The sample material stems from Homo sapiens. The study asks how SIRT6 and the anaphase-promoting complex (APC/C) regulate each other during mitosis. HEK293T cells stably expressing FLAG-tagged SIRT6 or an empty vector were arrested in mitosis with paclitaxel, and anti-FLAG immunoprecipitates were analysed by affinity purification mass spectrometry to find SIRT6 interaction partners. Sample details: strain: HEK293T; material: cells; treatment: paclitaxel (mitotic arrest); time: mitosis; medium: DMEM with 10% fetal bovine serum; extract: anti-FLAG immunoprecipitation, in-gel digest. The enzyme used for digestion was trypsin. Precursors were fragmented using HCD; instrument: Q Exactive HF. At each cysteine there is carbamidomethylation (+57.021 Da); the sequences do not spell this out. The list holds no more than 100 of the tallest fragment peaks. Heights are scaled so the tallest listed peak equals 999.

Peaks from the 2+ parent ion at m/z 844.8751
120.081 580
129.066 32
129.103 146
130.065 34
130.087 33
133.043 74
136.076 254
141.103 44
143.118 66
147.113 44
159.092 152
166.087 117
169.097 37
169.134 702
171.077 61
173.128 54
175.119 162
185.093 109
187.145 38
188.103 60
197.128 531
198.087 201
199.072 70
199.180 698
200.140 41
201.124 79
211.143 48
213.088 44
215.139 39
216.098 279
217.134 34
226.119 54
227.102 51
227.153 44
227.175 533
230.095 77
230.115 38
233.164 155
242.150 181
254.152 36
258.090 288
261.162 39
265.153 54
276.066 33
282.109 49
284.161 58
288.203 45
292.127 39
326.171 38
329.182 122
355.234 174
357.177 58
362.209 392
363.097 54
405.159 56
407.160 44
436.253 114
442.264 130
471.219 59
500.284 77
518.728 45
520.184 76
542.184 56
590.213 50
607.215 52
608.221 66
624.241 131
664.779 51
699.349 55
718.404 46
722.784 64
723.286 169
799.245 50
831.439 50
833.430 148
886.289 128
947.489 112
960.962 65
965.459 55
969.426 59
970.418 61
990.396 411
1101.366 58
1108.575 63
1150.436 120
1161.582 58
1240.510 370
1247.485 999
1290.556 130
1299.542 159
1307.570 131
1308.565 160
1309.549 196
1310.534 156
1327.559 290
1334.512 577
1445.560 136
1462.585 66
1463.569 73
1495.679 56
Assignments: 1247.485 is y10+; 169.134 is int(PV-CO); 199.180 is a2+; 120.081 is immonium F; 1334.512 is y11+; 227.175 is b2+; 197.128 is int(PV); 990.396 is y8+; 362.209 is y3+; 1240.510 is b10+; 1327.559 is b11+; 258.090 is int(PC); 216.098 is int(QS); 198.087 is int(QS-H2O); 1309.549 is b11-H2O+; 242.150 is int(LQ); 355.234 is b3+; 1299.542 is a11+; 1310.534 is b11-NH3+; 1445.560 is y12-NH3+; 442.264 is b4+; 329.182 is int(LQS); 1150.436 is y9+; 166.087 is y1+; 185.093 is int(SP); 230.095 is int(PC-CO); 133.043 is immonium C(cam); 1462.585 is y12+; 188.103 is int(QS-CO); 284.161 is int(SPV); 405.159 is int(CPF); 699.349 is b6+; 265.153 is y2+
Ranking:
1. LLQSPCPFCDSPVF plus a sodium ion in place of a proton (+21.982 Da), site not determined: probable, 90%
Observed mass: 1687.736 Da